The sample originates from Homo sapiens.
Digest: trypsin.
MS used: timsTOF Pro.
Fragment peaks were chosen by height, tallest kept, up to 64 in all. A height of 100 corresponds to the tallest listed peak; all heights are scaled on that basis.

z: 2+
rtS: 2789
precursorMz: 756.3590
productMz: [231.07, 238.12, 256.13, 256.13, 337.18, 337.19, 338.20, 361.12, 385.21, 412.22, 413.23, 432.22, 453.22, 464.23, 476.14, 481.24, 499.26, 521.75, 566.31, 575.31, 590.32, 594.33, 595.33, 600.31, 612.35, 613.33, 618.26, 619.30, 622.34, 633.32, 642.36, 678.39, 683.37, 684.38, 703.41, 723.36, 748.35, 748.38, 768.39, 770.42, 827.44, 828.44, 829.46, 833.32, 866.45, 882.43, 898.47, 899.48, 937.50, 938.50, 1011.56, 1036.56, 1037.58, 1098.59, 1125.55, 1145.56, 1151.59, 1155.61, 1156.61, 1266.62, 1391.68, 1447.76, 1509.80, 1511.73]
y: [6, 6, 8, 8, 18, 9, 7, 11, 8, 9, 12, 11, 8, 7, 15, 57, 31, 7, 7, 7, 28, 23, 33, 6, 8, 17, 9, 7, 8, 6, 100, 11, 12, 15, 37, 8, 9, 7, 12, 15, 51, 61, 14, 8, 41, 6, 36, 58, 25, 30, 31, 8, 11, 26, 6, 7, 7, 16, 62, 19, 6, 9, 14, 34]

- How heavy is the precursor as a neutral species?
  1510.703 Da, which is the difference m/z − 1.00728 multiplied by 2.

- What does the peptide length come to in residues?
  Number of residues: 13.

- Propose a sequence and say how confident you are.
  C[Propionamide]ADDVAYINVETK
Estimated probability: 0.99

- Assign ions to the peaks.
  590.32 is y5, 703.41 is y6, 866.45 is y7, 937.50 is y8, 1036.56 is y9, 1151.59 is y10, 1266.62 is y11, 361.12 is b3, 476.14 is b4

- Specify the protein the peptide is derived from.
  GSK3B-interacting protein (GSKIP, Q9P0R6), residues 59 to 71.

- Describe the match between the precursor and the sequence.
  Referenced to the computed m/z of 756.3560, the error is +4.0 ppm.

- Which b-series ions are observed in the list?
  b3 and b4.

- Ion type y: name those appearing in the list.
  y5, y6, y7, y8, y9, y10 and y11.